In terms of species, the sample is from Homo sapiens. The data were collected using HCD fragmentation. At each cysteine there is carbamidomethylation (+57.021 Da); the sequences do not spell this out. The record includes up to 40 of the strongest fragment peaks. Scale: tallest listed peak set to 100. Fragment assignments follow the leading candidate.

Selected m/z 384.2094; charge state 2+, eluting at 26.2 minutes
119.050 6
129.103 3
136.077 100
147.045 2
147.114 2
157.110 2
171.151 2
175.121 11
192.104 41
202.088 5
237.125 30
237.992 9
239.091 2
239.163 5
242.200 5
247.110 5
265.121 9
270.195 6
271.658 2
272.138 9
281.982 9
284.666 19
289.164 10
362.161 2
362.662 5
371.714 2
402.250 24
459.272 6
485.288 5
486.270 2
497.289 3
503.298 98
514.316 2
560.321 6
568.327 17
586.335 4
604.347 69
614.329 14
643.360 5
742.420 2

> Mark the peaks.
175.121 -> y1 +R; 289.164 -> y2 +N; 402.250 -> y3 +L; 503.298 -> y4 +T; 604.347 -> y5 +T; 265.121 -> b2 +YT; 157.110 -> y1-H2O; 272.138 -> y2-NH3; 485.288 -> y4-H2O; 486.270 -> y4-NH3; 586.335 -> y5-H2O; 247.110 -> b2-H2O; 237.125 -> a2; 136.077 -> immonium Y

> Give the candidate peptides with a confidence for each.
1. YTTLNR [0.99]